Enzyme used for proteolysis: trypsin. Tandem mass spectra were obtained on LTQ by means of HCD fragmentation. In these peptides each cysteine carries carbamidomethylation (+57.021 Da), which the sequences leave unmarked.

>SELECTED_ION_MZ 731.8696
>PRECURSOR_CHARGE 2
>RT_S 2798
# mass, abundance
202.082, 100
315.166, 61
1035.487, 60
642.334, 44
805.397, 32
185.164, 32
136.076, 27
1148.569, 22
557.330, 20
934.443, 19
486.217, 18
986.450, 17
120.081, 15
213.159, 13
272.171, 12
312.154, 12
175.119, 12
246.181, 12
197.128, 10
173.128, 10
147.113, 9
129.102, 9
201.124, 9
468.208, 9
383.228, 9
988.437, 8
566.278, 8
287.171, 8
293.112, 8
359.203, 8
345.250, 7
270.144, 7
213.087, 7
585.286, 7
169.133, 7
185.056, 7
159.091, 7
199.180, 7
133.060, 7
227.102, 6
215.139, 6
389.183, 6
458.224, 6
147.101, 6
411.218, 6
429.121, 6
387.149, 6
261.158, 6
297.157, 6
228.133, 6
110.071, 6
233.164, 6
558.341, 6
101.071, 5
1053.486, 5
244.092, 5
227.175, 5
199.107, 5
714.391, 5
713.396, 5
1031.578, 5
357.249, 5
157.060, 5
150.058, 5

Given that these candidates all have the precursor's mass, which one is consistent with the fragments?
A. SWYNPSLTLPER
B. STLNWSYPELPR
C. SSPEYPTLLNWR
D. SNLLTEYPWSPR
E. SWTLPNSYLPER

D; SNLLTEYPWSPR. Matched b and y fragment ions: 1 for A, 2 for B, 1 for C, 10 for D and 1 for E.

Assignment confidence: very strong, 99%
Annotation: y1 (175.119) | y2 (272.171) | y3 (359.203) | y5 (642.334) | y6 (805.397) | y7 (934.443) | y8 (1035.487) | y9 (1148.569) | b2 (202.082) | b3 (315.166) | y9-NH3 2+ (566.278) | b2-NH3 (185.056) | b3-H2O (297.157) | a3 (287.171) | int LT-H2O (197.128) | int LL-CO (199.180) | int LT (215.139) | int LL (227.175) | int NL (228.133) | int EY (293.112) | immonium Y (136.076) | immonium W (159.091)